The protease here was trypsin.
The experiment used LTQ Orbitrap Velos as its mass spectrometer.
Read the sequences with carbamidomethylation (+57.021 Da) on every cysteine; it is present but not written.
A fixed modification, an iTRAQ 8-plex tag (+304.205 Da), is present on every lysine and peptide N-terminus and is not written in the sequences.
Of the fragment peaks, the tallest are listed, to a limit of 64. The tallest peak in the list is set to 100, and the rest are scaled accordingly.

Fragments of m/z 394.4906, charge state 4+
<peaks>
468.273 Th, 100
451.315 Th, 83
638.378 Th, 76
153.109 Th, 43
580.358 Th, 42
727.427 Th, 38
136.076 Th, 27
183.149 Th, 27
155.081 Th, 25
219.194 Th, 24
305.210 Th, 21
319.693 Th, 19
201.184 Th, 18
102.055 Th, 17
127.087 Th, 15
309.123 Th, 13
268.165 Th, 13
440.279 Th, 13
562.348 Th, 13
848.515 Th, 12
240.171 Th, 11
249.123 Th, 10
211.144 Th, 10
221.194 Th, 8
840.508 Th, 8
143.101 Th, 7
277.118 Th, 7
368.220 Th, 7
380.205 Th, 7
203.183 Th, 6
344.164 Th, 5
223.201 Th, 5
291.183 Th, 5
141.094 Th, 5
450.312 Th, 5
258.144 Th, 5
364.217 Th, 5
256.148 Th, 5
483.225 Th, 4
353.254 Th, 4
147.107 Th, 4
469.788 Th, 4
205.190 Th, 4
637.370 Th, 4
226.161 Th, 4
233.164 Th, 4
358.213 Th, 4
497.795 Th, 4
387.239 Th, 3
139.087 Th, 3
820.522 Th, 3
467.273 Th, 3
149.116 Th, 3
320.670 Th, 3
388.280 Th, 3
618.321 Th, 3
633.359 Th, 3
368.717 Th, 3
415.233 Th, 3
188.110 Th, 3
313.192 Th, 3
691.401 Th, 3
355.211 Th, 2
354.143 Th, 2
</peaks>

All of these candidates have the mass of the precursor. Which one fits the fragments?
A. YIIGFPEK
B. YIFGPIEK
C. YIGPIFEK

(C)

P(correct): 99%
Fragment assignments:
451.315	y1
226.161	y1++
580.358	y2
727.427	y3
364.217	y3++
840.508	y4
497.795	y6++
468.273	b1
638.378	b3
848.515	b5
562.348	y2-H2O
355.211	y3-H2O++
440.279	a1
820.522	a5
127.087	GP-CO internal
155.081	GP internal
183.149	PI-CO internal
211.144	PI internal
249.123	FE-CO internal
268.165	IGP internal
277.118	FE internal
358.213	PIF internal
415.233	GPIF internal
102.055	Imm-E
136.076	Imm-Y
305.210	whole tag